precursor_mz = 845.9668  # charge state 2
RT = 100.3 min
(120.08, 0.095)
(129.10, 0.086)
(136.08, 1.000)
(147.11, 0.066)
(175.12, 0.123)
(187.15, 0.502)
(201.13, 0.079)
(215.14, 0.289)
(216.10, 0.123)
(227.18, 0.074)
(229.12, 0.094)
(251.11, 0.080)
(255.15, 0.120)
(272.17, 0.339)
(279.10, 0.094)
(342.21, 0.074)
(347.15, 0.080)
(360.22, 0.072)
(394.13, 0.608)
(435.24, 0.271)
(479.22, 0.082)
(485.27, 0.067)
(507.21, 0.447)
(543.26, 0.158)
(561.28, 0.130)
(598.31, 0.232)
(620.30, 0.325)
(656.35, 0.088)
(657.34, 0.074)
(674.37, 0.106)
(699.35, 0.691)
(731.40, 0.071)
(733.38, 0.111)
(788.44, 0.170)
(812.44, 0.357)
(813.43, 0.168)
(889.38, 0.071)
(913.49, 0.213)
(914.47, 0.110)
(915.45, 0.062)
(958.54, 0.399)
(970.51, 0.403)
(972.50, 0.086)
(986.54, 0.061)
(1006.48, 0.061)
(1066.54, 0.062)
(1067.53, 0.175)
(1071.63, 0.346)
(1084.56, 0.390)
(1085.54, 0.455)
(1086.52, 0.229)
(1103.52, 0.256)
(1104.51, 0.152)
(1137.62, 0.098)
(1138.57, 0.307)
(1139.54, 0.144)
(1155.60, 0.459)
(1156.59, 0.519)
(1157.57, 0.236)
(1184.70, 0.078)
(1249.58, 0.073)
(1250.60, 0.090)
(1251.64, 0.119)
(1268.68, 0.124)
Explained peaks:
ion	m/z
y1-H2O	129.10
Y immonium	136.08
y1	147.11
y2-NH3	201.13
a2	251.11
b2	279.10
int DLI	342.21
y4	360.22
b3	394.13
a4	479.22
b4	507.21
b5	620.30
y9	731.40
b6	733.38
y10	788.44
y12	958.54
y13	1071.63
y14	1184.70
ID: DYDLIIIGGGSGGLAAAK, 99%
PTMs: none | Chemical formula: C75H123N19O25 | Theoretical neutral mass: 1689.8938 Da | Mass error: +15.0 ppm | Intensity explained: 31% | Bonds covered: 9 of 17 | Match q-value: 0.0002 | Protein match: Thioredoxin reductase 1, cytoplasmic (TXNRD1, Q16881) | Residues: 162-179 | Protein's organism: Homo sapiens | Specificity: one end was not made by the enzyme | Order not shown by the fragments: D1-Y2, I7-G8, G10-L14

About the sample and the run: Sample organism: Homo sapiens. Human proximal tubular HK-2 cells were exposed to sodium oxalate (with sodium selenite also studied) to investigate oxalate-induced injury and ferroptosis by label-free proteomics. These runs hold untreated HK-2 cells and sodium oxalate-treated cells, three replicates each. The sample: strain: HK-2; material: cells. The sample was digested using trypsin. For these measurements the instrument was Q Exactive and fragmentation was done by HCD.